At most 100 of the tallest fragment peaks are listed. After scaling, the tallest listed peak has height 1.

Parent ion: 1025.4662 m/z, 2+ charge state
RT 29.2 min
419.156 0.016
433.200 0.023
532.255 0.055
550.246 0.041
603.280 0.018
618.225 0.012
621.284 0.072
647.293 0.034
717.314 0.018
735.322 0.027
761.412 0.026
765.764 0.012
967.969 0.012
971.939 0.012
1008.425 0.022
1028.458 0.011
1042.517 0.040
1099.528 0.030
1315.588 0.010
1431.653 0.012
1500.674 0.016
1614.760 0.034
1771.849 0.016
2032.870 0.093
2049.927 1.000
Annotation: 433.200 = y3 +EER, 647.293 = y5 +DV, 1042.517 = y9, 1099.528 = y10 +G, 1315.588 = y12 +SE, 1500.674 = y14 +AN, 1771.849 = y17 +GTI, 967.969 = y18++ +Y, 550.246 = b5, 621.284 = b6 +A, 735.322 = b7 +N, 1008.425 = b10 +SEG, 419.156 = b4-H2O, 603.280 = b6-H2O, 717.314 = b7-H2O, 2049.927 = precursor
Sequence: DYGTIANSEGPNALDVEER
Confidence in the match: 99%
Formula: C85H132N24O35 | Calculated monoisotopic mass: 2048.9287 Da | Error: -5.3 ppm | Protein: Vacuolar transporter chaperone complex subunit 4 (PDIGIT_LOCUS8350, A0A9W4XRW0) | Location: 553-571 | Taxon: Periconia digitata | Precursor neutral mass: 2048.918 Da

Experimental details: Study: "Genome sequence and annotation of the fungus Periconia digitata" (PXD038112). Source organism: Periconia digitata. Sample details: strain: Y3 (CNCM I-4278); material: mycelium. Proteins were proteolysed with trypsin. The measurements were made on timsTOF Pro.